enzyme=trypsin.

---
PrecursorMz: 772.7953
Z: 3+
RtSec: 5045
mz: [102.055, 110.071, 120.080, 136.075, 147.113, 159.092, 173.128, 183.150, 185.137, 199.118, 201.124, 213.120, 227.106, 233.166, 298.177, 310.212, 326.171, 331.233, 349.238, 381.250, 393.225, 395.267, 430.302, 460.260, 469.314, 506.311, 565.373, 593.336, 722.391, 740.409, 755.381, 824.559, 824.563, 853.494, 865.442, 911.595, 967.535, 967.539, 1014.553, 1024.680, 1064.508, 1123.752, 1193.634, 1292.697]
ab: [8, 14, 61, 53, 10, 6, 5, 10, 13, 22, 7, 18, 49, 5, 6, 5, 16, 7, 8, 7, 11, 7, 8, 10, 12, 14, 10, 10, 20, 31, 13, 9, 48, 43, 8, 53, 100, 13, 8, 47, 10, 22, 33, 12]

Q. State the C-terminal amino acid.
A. K, that is, lysine.

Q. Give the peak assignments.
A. 147.113 y1 | 331.233 y3 | 430.302 y4 | 824.559 y8 | 911.595 y9 | 1024.680 y10 | 1123.752 y11 | 393.225 b4 | 506.311 b5 | 593.336 b6 | 740.409 b7 | 853.494 b8 | 967.535 b9 | 1193.634 b11 | 1292.697 b12 | 722.391 b7-H2O | 173.128 int IS-CO | 201.124 int IS | 298.177 int ISP | 326.171 int PEV | 395.267 int PLLA | 565.373 int PLLAVA | 102.055 imm. E | 110.071 imm. H | 120.080 imm. F

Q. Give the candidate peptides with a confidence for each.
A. AIAHISFINPEVISPLLAVAIK
Posterior probability: 99%

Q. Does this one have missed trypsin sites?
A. Zero.

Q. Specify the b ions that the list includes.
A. b4, b5, b6, b7, b8, b9, b11 and b12.

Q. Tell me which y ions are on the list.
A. y1, y3, y4, y8, y9, y10 and y11.

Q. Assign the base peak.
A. m/z 967.535, ion b9, the first 9 residues (AIAHISFIN), charge 1+.